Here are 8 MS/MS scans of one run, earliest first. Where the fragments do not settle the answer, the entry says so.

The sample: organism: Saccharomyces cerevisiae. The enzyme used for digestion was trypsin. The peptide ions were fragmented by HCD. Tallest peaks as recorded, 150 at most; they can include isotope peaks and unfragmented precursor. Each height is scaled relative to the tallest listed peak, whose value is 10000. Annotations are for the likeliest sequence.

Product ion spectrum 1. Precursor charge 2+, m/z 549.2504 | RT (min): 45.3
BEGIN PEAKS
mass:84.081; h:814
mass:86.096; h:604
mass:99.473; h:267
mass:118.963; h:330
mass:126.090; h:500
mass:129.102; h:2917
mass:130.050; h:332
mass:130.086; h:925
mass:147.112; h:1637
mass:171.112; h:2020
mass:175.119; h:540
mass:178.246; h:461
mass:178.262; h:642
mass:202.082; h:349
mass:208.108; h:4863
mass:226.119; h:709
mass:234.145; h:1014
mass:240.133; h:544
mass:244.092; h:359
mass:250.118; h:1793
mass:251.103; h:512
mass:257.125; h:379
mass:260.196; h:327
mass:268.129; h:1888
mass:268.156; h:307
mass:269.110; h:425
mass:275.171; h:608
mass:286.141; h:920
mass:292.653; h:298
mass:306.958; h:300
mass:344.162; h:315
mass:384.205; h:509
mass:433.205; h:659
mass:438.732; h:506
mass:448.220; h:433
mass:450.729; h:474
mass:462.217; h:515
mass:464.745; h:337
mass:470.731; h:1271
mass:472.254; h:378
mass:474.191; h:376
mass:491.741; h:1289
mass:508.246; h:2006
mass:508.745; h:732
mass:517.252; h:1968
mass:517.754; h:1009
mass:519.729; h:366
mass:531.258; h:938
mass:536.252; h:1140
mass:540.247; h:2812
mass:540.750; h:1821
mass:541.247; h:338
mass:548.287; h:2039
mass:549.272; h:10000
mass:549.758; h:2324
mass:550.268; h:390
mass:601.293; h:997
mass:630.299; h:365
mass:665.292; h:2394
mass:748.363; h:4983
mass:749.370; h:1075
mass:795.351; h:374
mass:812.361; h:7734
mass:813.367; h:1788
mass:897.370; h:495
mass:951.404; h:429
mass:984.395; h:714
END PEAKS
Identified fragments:
y(1)	147.112
y(3)	275.171
y(5)	536.252
y(6)	665.292
y(7)	812.361
y(8)^2	470.731
b(2)	286.141
b(3)	433.205
b(8)	951.404
y(1)-18	129.102
y(1)-17	130.086
y(5)-64	472.254
y(6)-64	601.293
y(7)-64	748.363
y(8)-64^2	438.732
y(8)-17^2	462.217
b(2)-18	268.129
b(2)-17	269.110
a(1)	130.050
precursor-64^2	517.252
precursor-18^2	540.247
immonium K-17	84.081
precursor-64^2+i	517.754
precursor-18^2+i	540.750
precursor-18^2+2i	541.247
y(7)-64+i	749.370
y(7)+i	813.367
Top hit: [+42.0106]-DKFENM[+15.9949]GAK, 85%
Formula: C46H72N12O17S; Calculated monoisotopic mass: 1096.4859 Da

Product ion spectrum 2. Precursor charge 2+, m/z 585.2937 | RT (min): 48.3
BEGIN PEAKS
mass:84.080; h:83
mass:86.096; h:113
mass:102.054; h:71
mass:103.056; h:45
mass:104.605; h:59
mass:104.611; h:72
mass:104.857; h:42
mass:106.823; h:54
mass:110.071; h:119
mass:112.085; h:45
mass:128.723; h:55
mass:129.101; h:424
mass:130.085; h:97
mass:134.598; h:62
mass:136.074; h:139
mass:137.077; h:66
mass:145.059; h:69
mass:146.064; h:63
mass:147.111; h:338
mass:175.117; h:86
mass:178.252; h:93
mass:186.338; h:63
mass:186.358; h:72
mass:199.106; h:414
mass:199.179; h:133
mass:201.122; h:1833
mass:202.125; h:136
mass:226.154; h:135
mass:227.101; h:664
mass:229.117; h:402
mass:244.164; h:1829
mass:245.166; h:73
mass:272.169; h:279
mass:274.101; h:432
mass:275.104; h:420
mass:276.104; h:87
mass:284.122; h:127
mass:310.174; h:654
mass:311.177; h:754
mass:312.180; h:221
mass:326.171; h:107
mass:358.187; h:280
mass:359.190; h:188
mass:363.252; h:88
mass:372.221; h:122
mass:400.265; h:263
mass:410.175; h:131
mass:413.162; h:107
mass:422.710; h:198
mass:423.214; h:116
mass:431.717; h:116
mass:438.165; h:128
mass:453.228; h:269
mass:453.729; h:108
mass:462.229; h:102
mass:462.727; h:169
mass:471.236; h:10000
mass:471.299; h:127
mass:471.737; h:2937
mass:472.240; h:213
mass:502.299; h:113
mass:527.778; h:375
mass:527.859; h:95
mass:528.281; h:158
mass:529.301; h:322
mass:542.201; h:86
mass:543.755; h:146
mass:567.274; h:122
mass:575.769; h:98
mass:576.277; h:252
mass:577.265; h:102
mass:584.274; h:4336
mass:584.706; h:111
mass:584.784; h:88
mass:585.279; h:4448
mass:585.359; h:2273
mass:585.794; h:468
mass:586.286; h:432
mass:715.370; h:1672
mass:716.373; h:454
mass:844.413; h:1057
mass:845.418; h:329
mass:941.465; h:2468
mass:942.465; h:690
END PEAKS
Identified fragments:
y(1)	175.117
y(2)	272.169
y(3)	400.265
y(4)	529.301
y(6)	715.370
y(6)^2	358.187
y(7)	844.413
y(7)^2	422.710
y(8)	941.465
y(8)^2	471.236
y(9)^2	527.778
b(2)	229.117
b(3)	326.171
y(8)-18^2	462.229
y(8)-17^2	462.727
a(2)	201.122
PE-28 internal	199.106
KP internal	226.154
PE internal	227.101
PEG internal	284.122
PEGE internal	413.162
immonium K-17	84.080
immonium L/I	86.096
immonium E	102.054
immonium R-17	112.085
a(2)+i	202.125
y(7)^2+i	423.214
y(8)^2+i	471.737
y(8)^2+2i	472.240
y(9)^2+i	528.281
y(6)+i	716.373
y(7)+i	845.418
y(8)+i	942.465
Top hit: DLPEGEEKPR, 99%
Formula: C49H80N14O19; Calculated monoisotopic mass: 1168.5724 Da

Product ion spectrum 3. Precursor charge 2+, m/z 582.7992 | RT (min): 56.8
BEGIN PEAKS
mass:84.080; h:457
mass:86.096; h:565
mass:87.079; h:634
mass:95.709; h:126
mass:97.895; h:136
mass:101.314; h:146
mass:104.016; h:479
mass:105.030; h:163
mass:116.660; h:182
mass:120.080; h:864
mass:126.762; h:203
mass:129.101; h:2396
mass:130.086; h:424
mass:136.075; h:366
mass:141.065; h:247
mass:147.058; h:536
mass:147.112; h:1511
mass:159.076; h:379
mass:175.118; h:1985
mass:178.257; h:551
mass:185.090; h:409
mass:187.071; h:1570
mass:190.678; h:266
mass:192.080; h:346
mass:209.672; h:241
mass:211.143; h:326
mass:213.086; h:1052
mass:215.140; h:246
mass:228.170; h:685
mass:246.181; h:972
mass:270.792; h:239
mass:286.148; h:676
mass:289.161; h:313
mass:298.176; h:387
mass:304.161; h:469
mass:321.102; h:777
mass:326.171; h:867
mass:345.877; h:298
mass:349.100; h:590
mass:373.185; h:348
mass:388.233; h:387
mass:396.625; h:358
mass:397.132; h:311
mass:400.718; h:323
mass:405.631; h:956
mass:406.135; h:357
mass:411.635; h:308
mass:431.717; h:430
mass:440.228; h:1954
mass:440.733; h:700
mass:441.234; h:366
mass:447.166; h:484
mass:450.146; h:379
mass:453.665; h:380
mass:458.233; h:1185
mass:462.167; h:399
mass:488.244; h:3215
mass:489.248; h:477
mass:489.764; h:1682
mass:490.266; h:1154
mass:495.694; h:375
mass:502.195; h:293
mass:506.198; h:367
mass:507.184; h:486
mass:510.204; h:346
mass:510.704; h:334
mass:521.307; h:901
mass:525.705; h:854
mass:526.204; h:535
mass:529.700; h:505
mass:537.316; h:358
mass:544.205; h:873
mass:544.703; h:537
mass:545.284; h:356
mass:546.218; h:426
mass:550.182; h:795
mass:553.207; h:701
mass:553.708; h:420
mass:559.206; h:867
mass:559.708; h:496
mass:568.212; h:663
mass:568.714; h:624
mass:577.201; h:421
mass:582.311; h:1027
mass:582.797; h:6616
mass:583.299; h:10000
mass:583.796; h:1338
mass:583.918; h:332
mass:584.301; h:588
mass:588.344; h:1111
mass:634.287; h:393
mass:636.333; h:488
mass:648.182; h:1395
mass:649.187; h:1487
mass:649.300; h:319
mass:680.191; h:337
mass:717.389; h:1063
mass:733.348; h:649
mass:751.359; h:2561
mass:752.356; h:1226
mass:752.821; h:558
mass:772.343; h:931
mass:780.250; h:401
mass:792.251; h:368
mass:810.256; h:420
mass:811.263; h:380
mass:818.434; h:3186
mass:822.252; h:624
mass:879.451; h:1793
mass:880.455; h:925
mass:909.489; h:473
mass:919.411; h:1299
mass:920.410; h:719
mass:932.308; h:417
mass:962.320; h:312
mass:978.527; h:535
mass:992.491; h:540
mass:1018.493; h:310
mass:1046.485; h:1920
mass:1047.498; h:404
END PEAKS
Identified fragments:
y(1)	147.112
y(2)	246.181
y(5)	521.307
y(6)	636.333
y(7)	751.359
y(8)	879.451
y(8)^2	440.228
y(9)	978.527
y(9)^2	489.764
b(2)	187.071
b(8)	772.343
b(9)	919.411
y(1)-18	129.101
y(1)-17	130.086
y(2)-18	228.170
y(7)-18	733.348
y(8)-17^2	431.717
y(10)-18^2	545.284
a(2)	159.076
precursor^2	582.797
immonium K-17	84.080
immonium F	120.080
y(8)^2+i	440.733
y(8)^2+2i	441.234
y(9)^2+i	490.266
y(7)+i	752.356
y(8)+i	880.455
b(9)+i	920.410
Top hit: GEVKDDGAFVK, 99%
Formula: C51H81N13O18; Calculated monoisotopic mass: 1163.5823 Da

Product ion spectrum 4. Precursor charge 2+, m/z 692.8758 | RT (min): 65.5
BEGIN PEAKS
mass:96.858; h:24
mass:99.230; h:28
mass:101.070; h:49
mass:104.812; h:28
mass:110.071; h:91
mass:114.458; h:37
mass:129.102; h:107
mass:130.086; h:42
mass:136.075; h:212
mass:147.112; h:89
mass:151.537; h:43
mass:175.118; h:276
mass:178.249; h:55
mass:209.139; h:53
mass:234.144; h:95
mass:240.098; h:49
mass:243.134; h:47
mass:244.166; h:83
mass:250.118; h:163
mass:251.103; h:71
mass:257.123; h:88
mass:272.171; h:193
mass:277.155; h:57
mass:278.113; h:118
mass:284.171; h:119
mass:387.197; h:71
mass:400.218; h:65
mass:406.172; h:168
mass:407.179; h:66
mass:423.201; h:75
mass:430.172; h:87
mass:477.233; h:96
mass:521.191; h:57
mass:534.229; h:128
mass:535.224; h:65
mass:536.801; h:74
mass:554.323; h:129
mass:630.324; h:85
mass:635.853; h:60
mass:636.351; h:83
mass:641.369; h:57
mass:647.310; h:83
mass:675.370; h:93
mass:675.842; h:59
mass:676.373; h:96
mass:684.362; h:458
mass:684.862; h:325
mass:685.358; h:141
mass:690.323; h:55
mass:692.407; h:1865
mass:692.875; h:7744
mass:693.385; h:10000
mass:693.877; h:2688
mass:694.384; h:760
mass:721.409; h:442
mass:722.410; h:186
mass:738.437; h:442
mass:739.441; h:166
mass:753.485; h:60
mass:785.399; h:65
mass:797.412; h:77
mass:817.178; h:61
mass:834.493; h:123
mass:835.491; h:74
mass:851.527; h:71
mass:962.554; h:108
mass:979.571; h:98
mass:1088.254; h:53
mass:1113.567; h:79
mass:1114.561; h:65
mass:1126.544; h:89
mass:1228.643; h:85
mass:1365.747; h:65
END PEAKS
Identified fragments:
y(1)	175.118
y(2)	272.171
y(6)	738.437
y(7)	851.527
y(8)	979.571
y(9)^2	554.323
y(10)^2	635.853
b(2)	278.113
b(3)	406.172
b(4)	534.229
b(5)	647.310
b(9)	1113.567
y(6)-17	721.409
y(7)-17	834.493
y(8)-17	962.554
a(2)	250.118
precursor-17^2	684.362
precursor^2	692.875
QQ internal	257.123
immonium Q	101.070
immonium Y	136.075
b(3)+i	407.179
y(10)^2+i	636.351
precursor-17^2+i	684.862
precursor-17^2+2i	685.358
y(6)-17+i	722.410
y(6)+i	739.441
y(7)-17+i	835.491
b(9)+i	1114.561
Top hit: NYQQLPVNRPR, 99%
Formula: C60H97N21O17; Calculated monoisotopic mass: 1383.7371 Da

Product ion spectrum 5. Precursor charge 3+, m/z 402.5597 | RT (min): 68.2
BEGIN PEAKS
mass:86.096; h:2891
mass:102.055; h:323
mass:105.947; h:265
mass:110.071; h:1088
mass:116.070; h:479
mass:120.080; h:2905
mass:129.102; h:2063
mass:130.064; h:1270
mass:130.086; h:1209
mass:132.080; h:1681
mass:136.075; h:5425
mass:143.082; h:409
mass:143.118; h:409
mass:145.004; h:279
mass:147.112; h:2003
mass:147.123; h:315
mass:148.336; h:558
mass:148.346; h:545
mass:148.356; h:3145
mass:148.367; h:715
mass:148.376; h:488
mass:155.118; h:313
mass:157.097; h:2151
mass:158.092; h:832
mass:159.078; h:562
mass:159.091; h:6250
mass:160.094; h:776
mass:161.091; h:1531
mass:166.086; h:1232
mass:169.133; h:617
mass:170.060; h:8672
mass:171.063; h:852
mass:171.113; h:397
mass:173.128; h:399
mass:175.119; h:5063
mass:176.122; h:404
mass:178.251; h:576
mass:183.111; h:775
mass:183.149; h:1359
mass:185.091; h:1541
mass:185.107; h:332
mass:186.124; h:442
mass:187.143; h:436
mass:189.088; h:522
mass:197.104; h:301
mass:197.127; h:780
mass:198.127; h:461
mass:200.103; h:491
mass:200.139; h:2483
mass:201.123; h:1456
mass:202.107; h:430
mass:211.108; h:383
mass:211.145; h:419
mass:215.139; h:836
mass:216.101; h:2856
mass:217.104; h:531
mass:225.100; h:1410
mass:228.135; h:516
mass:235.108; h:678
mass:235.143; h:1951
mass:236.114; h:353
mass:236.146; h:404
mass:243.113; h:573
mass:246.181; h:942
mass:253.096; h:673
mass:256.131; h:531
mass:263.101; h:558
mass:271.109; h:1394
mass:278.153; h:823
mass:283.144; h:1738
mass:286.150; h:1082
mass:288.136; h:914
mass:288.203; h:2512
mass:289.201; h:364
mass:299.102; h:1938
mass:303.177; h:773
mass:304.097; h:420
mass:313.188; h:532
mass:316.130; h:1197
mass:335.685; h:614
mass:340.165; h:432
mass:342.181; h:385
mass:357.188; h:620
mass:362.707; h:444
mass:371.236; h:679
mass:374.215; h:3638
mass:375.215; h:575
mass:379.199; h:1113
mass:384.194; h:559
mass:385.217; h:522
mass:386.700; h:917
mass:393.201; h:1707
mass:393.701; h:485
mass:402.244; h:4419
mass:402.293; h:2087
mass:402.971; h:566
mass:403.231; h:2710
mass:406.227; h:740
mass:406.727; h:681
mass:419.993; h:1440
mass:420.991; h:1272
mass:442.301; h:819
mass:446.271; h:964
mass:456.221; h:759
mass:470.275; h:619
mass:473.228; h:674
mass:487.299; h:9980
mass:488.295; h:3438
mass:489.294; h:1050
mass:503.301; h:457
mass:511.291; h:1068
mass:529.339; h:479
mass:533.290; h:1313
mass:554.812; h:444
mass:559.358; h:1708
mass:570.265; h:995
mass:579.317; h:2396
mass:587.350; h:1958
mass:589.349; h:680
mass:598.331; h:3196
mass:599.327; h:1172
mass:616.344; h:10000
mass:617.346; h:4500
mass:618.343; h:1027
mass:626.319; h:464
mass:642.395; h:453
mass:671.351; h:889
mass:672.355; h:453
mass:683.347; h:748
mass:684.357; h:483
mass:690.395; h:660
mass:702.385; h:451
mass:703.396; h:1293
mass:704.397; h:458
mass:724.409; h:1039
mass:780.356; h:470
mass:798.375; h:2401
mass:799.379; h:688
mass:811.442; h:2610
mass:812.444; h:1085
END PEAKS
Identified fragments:
y(1)	175.119
y(2)	288.203
y(5)	587.350
y(6)	724.409
y(6)^2	362.707
y(7)	811.442
y(7)^2	406.227
y(9)^2	511.291
y(10)^2	554.812
b(2)	185.091
y(1)-17	158.092
y(4)-18	470.275
a(2)	157.097
immonium L/I	86.096
immonium E	102.055
immonium H	110.071
y(1)+i	176.122
y(7)^2+i	406.727
y(7)+i	812.444
Top hit: PSPISHVAEIR, 85%
Formula: C53H88N16O16; Calculated monoisotopic mass: 1204.6564 Da

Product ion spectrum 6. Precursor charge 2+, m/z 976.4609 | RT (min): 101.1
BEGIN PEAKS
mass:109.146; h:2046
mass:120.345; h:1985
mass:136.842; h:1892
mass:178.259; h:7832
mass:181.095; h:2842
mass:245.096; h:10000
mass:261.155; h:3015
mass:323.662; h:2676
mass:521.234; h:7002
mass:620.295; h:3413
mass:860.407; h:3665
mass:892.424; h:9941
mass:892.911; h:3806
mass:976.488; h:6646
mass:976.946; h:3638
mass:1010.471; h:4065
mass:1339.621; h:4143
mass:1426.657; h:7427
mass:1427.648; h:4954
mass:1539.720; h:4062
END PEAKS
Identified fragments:
y(2)	261.155
y(4)	521.234
y(5)	620.295
y(11)	1339.621
y(12)	1426.657
y(13)	1539.720
y(15)^2	892.424
PM[+15.9949] internal	245.096
Top hit: PAPM[+15.9949]ISDDVYNIVMENK, 90%
Formula: C84H134N20O29S2; Calculated monoisotopic mass: 1950.9067 Da

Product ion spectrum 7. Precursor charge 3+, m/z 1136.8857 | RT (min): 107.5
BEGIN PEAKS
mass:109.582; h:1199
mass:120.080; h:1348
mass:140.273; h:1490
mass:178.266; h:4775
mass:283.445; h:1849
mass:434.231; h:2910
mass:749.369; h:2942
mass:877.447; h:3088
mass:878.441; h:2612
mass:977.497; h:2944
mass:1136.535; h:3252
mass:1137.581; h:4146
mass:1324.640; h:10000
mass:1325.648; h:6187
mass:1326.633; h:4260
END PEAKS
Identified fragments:
y(4)	434.231
y(8)	877.447
y(12)	1324.640
b(7)	749.369
immonium F	120.080
y(12)+i	1325.648
Top hit: VMQTAAFSLAEVSYATGENIGYQVQESVSTAR with an M+1 precursor, 60%

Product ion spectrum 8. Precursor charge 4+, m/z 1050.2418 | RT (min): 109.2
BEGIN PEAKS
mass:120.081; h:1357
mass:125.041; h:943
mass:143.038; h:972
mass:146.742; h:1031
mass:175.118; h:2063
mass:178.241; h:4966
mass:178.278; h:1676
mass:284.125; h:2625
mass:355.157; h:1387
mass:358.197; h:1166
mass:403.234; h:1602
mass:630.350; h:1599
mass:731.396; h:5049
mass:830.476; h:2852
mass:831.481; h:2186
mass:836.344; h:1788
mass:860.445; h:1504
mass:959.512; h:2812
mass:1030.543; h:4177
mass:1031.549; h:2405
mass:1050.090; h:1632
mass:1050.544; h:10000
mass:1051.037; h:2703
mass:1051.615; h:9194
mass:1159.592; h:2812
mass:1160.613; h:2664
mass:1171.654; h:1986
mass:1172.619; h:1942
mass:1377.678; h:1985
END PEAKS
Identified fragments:
y(1)	175.118
y(3)	403.234
y(5)	630.350
y(6)	731.396
y(7)	830.476
y(8)	959.512
y(9)	1030.543
y(10)	1159.592
y(12)	1377.678
PAD internal	284.125
PADA internal	355.157
immonium F	120.081
y(7)+i	831.481
y(9)+i	1031.549
Top hit: M[+15.9949]QSDTQEVNDITTLATLHYN[+0.9840]GSTPADAFEAEVTNILDR, 45% or M[+15.9949]QSDTQEVN[+0.9840]DITTLATLHYNGSTPADAFEAEVTNILDR, 10%